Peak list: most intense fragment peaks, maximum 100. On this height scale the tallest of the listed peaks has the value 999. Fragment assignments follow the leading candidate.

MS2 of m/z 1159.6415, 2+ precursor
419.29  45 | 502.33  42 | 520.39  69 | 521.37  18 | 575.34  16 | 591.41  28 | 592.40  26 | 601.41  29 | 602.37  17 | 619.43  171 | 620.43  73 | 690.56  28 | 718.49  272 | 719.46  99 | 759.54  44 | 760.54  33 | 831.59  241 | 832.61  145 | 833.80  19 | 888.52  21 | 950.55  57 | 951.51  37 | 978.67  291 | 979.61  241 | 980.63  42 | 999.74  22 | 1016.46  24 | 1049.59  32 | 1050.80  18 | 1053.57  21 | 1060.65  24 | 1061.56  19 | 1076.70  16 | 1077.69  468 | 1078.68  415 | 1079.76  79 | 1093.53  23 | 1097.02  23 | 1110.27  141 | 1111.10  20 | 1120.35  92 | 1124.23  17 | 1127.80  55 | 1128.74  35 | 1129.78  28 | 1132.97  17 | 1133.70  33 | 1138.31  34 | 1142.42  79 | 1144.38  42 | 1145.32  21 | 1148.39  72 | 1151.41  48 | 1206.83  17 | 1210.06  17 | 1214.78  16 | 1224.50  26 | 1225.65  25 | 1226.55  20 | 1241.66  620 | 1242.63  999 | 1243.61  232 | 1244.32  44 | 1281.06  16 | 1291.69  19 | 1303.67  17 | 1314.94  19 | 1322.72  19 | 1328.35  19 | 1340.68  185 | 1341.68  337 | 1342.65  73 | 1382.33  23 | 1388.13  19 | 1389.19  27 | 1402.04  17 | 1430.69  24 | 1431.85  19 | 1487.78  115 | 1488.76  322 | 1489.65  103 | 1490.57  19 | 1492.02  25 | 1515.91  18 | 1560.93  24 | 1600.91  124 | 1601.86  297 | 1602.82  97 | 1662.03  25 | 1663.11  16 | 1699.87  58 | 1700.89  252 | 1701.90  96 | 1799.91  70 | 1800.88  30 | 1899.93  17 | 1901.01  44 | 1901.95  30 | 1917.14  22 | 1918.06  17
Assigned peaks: 419.29 b1, 520.39 b2, 521.37 b2 isotope, 591.41 a3, 601.41 b3-H2O, 619.43 b3, 620.43 b3 isotope, 690.56 a4, 718.49 b4, 719.46 b4 isotope, 759.54 y6, 831.59 b5, 832.61 b5 isotope, 888.52 y7, 978.67 b6, 1016.46 y8, 1060.65 b7-NH3, 1061.56 b7-NH3 isotope, 1077.69 b7, 1241.66 y10, 1322.72 y11-H2O, 1340.68 y11, 1487.78 y12, 1600.91 y13, 1699.87 y14, 1799.91 b13-NH3, 1800.88 b13-NH3 isotope
Assignment: [TMTpro]-NTVVLFVPQQEAWVVER
Posterior probability: 0.99
Mods: a TMTpro tag on the N-terminus | Molecular formula: C101[13C]7H169N25[15N]2O29 | Precursor mass error: -3.0 ppm | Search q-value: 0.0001 | Protein's organism: Homo sapiens | Neutral mass: 2317.268 Da

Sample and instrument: The sample is from Homo sapiens. The sample: strain: HEK293T; material: cultured cells; extract: AHA-labelled newly synthesized proteins, streptavidin enrichment. Protease for the digest: trypsin. Acquisition: CID on Orbitrap Fusion Lumos. MS2 resolution: low (0.5 m/z tolerance).